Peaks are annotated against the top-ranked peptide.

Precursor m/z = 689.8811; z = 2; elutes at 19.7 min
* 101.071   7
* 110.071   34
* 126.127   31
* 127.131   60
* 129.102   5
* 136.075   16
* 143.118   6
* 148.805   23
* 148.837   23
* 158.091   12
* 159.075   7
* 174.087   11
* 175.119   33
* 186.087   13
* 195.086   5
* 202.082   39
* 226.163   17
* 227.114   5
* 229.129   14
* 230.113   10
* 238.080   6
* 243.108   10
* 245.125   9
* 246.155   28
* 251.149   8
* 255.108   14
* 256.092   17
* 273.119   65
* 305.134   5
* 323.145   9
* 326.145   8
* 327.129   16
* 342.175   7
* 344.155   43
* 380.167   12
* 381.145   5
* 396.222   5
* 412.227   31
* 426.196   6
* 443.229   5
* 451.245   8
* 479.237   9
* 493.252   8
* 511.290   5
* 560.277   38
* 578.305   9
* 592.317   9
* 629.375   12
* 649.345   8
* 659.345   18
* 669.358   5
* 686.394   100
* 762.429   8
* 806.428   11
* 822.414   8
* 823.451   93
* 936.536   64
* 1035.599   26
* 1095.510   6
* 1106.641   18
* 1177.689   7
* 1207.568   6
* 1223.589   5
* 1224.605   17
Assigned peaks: 686.394 = y7, 823.451 = y8, 273.119 = b3, 936.536 = y9, 344.155 = b4, 202.082 = b2, 110.071 = imm H, 175.119 = y1, 412.227 = y8++, 246.155 = y2, 1035.599 = y10, 1106.641 = y11, 256.092 = b3-NH3, 327.129 = b4-NH3, 229.129 = y2-NH3, 255.108 = b3-H2O, 186.087 = internal GQ, 158.091 = y1-NH3, 380.167 = internal HGGQ, 629.375 = y6, 806.428 = y8-NH3, 174.087 = a2, 230.113 = internal SAA, 243.108 = internal GGQ, 245.125 = a3, 251.149 = internal LH, 326.145 = b4-H2O, 159.075 = internal SA, 342.175 = internal GGQV, 101.071 = imm Q, 426.196 = b5-NH3, 195.086 = internal HG
Possible peptides:
#1 NSAAVLHGGQVVAR (firm)
Precursor error: -0.0 ppm
Matched intensity: 67%
Backbone bonds with an ion: 9 of 13
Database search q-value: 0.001
Source protein: Glutamine-dependent NAD(+) synthetase (nadE, A0AA45R762)
Precursor neutral mass: 1377.748 Da

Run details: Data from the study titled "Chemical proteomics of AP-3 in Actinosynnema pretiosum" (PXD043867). Sample from Actinosynnema pretiosum. Mycelial lysate incubated with probe, UV 365 nm crosslinking, click to biotin-azide, streptavidin enrichment, on-bead trypsin digestion, TMT 126 (dead-YNE) / 127 (QG-YNE) labelling; nanoLC PepMap C18, Orbitrap Fusion Lumos. Experimental condition: strain: ATCC 31280; material: mycelium cell lysate; genotype: wild type; extract: photoaffinity probe pull-down, streptavidin enrichment; tmt mix: dead-YNE control probe (126) and QG-YNE AP-3 probe (127). Cleavage enzyme: trypsin. MS instrument: Orbitrap Fusion Lumos | fragmentation: HCD.